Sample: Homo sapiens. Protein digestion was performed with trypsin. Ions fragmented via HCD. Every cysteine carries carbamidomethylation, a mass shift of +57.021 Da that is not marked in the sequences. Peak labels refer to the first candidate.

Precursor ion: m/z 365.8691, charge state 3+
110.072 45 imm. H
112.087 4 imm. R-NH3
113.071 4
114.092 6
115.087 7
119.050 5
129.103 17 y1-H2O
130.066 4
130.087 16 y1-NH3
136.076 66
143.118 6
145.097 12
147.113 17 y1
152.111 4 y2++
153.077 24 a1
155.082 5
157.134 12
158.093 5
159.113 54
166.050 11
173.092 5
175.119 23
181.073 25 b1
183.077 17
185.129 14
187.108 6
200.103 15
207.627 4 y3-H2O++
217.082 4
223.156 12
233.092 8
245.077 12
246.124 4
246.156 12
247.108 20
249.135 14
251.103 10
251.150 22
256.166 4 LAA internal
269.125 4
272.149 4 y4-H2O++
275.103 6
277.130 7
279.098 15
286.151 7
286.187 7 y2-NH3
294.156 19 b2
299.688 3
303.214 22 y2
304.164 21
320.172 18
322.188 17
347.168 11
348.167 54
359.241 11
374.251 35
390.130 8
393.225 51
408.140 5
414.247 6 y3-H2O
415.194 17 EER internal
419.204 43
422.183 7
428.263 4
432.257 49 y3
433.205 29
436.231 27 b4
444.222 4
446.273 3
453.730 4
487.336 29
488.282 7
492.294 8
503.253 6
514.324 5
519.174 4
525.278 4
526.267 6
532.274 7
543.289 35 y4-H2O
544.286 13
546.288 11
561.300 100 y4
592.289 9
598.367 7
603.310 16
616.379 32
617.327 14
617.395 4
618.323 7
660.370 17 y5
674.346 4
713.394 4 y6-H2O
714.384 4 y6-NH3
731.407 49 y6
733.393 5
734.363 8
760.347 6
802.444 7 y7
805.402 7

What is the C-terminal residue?
Lysine (K).

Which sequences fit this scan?
[Carbamyl]-HLAAVEERK (confidence 0.99)

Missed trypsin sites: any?
Uncut after R8; total 1.